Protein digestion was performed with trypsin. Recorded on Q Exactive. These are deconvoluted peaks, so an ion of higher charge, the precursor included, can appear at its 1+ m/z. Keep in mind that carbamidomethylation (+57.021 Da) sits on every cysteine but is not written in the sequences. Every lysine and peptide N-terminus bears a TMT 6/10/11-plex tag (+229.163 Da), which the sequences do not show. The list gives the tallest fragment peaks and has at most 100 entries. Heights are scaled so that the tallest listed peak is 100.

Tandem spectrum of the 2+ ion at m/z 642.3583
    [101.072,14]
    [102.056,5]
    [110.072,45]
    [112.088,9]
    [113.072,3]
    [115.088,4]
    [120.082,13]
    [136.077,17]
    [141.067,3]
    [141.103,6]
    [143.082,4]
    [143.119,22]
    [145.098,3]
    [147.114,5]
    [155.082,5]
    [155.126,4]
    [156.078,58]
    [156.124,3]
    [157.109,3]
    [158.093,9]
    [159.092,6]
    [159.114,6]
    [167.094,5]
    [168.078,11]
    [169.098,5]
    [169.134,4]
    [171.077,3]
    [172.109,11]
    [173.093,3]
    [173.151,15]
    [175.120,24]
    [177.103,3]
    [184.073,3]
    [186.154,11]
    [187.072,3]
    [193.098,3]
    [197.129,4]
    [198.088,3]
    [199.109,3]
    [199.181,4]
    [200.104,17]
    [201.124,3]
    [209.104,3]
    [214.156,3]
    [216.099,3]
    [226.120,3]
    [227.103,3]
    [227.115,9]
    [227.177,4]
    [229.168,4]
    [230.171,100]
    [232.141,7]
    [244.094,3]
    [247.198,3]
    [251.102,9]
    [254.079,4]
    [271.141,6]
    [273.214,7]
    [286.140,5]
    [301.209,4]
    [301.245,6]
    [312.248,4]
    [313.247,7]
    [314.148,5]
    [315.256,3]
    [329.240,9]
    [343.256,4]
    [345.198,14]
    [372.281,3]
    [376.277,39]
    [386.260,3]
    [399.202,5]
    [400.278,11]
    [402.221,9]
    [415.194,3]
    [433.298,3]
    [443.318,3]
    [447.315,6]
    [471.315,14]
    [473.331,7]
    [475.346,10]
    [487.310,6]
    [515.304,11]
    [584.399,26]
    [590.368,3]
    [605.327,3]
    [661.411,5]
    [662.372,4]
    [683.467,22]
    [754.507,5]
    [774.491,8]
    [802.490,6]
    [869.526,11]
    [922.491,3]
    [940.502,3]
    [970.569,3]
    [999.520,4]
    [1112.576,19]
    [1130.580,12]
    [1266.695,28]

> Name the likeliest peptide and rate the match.
VAALVADTSAH, probability 99%

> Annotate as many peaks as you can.
230.17 -> intact tag, 156.08 -> y1, 110.07 -> immonium H, 584.40 -> b4, 683.47 -> b5, 471.32 -> b3, 400.28 -> b2, 869.53 -> b7, 227.12 -> y2, 329.24 -> b1, 301.25 -> a1, 314.15 -> y3, 286.14 -> internal VAD, 754.51 -> b6, 372.28 -> a2, 209.10 -> y2-18, 415.19 -> y4, 443.32 -> a3

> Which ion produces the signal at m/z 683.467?
The peak at m/z 683.467 is b5: the first 5 residues (VAALV), charge 1+.

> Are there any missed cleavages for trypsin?
None present.